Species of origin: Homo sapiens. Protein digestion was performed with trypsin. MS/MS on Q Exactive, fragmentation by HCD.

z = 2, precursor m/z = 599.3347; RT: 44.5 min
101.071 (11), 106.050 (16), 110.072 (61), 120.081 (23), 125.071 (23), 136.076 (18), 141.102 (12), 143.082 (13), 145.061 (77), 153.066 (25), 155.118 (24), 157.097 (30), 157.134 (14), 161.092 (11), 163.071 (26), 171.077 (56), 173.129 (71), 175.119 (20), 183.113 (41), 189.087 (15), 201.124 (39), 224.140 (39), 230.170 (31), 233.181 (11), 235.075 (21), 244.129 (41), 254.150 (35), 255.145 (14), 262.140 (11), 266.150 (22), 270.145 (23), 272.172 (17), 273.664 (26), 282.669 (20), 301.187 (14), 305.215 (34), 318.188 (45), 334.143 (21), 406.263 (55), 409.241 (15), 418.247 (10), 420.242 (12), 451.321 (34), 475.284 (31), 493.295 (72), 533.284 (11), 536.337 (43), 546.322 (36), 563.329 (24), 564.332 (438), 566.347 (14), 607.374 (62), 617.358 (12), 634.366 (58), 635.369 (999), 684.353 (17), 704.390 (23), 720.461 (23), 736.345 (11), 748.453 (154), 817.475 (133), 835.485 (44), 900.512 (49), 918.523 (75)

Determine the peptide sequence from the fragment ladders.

For precursor m/z 599.3347 and charge 2+: neutral mass 1196.655 Da.

Series: y; read from: C-terminus; start: water plus a proton (19.018):
y1 106.050: +87.032 = S
y2 163.071: +57.021 = G
y3 262.140: +99.069 = V
Spacing between the final y ion and MH+: 935.52 = a gap (residues unknown)

b-ion ladder, read starting at the N-terminus, from a single proton (1.007):
b1 406.263: +405.256 = T with the terminal +304.21
b2 493.295: +87.032 = S
b3 564.332: +71.037 = A
b4 635.369: +71.037 = A
b5 748.453: +113.084 = L/I
b6 835.485: +87.032 = S

Across the two ladders, b 835.485 to the complement of y 262.140: 101.04 = T

[+304.2071]-TSAALSTVGS matches; calculated mass 1196.657 Da. Caveat: nothing in these steps tells L from I.

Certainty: 99%
Identified fragments: y1 at 106.050, int(AA) at 143.082, y2-H2O at 145.061, int(VG) at 157.097, int(ST-CO) at 161.092, y2 at 163.071, int(ST-H2O) at 171.077, int(LS-CO) at 173.129, int(LS-H2O) at 183.113, int(ST) at 189.087, int(LS) at 201.124, y3-H2O at 244.129, y3 at 262.140, intact tag at 305.215, b1 at 406.263, b2-H2O at 475.284, b2 at 493.295, a3 at 536.337, b3-H2O at 546.322, b3 at 564.332, a4 at 607.374, b4-H2O at 617.358, b4 at 635.369, a5 at 720.461, b5 at 748.453, b6-H2O at 817.475, b6 at 835.485, b7-H2O at 918.523